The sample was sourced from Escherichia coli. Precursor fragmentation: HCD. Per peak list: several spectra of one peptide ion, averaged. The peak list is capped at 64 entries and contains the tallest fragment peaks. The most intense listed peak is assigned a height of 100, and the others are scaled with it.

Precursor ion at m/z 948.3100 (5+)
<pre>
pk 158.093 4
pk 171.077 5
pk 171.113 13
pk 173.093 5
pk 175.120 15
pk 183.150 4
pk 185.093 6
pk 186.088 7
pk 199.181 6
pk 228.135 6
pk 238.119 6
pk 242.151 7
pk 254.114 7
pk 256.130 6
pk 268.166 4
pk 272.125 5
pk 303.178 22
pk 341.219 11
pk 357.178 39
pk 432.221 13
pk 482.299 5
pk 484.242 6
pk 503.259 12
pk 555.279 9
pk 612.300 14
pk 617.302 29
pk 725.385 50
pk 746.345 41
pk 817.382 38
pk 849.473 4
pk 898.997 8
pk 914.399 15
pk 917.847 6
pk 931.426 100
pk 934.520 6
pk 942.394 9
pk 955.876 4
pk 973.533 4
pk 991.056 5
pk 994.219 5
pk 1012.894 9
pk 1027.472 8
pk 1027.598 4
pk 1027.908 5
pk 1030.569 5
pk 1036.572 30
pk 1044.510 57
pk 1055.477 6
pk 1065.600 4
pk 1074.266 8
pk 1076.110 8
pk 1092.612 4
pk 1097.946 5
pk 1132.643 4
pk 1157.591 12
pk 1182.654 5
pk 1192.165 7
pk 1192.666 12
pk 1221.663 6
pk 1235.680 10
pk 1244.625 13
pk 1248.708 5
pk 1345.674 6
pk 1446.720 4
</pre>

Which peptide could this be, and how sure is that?
IGADPTGLPFNSVIALELHGGKPLSPLVNAGAIATTSLINAENAEQR
ID confidence: 0.99

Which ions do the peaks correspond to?
y(1)-NH3 = 158.093, b(2) = 171.113, int(AT) = 173.093, y(1) = 175.120, int(SP) = 185.093, int(NA) = 186.088, int(IN) = 228.135, int(PTG-H2O) = 238.119, b(3) = 242.151, int(PTG) = 256.130, int(GLP) = 268.166, y(2) = 303.178, int(LIN) = 341.219, b(4) = 357.178, y(3) = 432.221, y(4) = 503.259, b(6) = 555.279, b(7) = 612.300, y(5) = 617.302, b(8) = 725.385, y(6) = 746.345, y(7) = 817.382, y(8)-NH3 = 914.399, y(8) = 931.426, b(19)++ = 973.533, b(31)+++ = 1012.894, b(32)+++ = 1036.572, y(9) = 1044.510, b(33)+++ = 1074.266, b(34)+++ = 1097.946, y(10) = 1157.591, y(11) = 1244.625, y(12) = 1345.674, y(13) = 1446.720

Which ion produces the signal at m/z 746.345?
The ion y(6) gives the peak at m/z 746.345; it corresponds to the last 6 residues (ENAEQR), charge 1+.

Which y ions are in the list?
y1, y2, y3, y4, y5, y6, y7, y8, y9, y10, y11, y12 and y13.

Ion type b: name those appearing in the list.
b2, b3, b4, b6, b7, b8, b19, b31, b32, b33 and b34.